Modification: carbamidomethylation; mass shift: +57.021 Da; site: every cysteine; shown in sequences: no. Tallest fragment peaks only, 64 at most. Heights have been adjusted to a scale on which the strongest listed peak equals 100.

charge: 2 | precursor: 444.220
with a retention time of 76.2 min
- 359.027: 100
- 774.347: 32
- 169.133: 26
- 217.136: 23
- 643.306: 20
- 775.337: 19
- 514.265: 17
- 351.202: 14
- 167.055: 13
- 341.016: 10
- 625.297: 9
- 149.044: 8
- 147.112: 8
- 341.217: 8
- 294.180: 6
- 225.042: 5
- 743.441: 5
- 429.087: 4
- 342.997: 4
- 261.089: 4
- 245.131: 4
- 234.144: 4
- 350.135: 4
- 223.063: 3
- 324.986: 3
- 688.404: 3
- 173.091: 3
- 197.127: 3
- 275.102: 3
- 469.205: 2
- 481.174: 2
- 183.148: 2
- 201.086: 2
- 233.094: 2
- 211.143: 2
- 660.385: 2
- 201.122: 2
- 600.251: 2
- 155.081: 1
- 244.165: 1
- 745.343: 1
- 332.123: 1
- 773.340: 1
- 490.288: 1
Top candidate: IMEYGFK (confidence 0.99)
Mods: none; Chemical formula: C42H62N8O11S; Intensity explained: 36%; Bonds covered: 6 of 6; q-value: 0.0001; From protein: DNA-directed RNA polymerase subunit beta' (rpoC, Q6MJ10); Organism: Bdellovibrio bacteriovorus; Residues the ladder does not order: none
Fragment assignments:
ion	m/z
y1+	147.112
a2+	217.136
b2+	245.131
y2+	294.180
internal-EYG-H2O	332.123
internal-EYG	350.135
y3+	351.202
internal-MEYG	481.174
y4+	514.265
y5-H2O+	625.297
y5+	643.306
y6+	774.347

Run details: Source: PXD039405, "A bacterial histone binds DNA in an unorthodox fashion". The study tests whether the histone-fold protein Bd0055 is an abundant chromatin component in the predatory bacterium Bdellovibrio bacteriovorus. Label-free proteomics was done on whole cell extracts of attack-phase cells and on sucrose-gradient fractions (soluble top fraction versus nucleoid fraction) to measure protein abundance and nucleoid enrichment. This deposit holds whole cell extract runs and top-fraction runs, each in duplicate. Conditions of this sample: organism: Bdellovibrio bacteriovorus; material: cells; extract: whole cell extract; method: Q Exactive, HCD, 120 min gradient. Digestion: trypsin. Fragmentation mode: HCD.